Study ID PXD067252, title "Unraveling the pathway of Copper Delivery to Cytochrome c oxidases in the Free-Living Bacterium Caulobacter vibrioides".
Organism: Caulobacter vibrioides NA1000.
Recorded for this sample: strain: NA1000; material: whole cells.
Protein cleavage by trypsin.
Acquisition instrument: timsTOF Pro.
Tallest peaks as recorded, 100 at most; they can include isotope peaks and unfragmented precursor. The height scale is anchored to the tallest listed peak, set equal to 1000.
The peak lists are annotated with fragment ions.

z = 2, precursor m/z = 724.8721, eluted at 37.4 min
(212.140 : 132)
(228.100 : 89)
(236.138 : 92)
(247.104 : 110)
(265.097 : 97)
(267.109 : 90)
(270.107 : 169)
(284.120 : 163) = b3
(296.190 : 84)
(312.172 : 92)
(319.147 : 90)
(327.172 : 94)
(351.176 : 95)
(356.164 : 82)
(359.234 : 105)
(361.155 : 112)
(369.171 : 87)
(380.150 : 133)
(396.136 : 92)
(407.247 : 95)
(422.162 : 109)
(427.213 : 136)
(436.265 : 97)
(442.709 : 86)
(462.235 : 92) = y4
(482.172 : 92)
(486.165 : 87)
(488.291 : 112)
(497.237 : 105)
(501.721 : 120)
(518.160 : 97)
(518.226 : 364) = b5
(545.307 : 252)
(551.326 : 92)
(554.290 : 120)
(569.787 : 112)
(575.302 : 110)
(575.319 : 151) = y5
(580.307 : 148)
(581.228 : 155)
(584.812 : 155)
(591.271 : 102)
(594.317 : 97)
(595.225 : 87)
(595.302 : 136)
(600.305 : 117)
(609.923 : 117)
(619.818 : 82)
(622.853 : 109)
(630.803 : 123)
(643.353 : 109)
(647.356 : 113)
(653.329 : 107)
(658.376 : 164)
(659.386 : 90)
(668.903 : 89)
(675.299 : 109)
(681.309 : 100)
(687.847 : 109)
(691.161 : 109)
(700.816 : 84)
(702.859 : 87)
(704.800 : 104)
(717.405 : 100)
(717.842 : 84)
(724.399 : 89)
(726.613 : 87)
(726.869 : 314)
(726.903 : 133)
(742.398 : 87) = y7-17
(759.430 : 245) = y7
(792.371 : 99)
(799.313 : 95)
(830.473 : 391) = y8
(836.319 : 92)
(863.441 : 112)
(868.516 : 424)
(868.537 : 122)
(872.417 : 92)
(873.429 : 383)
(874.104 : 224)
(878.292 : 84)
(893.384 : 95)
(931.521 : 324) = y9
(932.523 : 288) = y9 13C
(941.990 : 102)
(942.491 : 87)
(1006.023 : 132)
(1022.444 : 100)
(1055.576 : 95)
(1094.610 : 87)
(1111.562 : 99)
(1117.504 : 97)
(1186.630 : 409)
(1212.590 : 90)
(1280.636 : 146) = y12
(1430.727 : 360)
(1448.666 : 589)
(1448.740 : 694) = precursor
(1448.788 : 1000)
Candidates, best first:
1) PADAYTAAILGTER	85%
Matched intensity: 19% | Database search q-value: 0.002 | Protein: PDZ domain family protein (CCNA_00150, A0A0H3C2W3) | Position in protein: 40-53 | Protein's organism: Caulobacter vibrioides | Precursor neutral mass: 1447.730 Da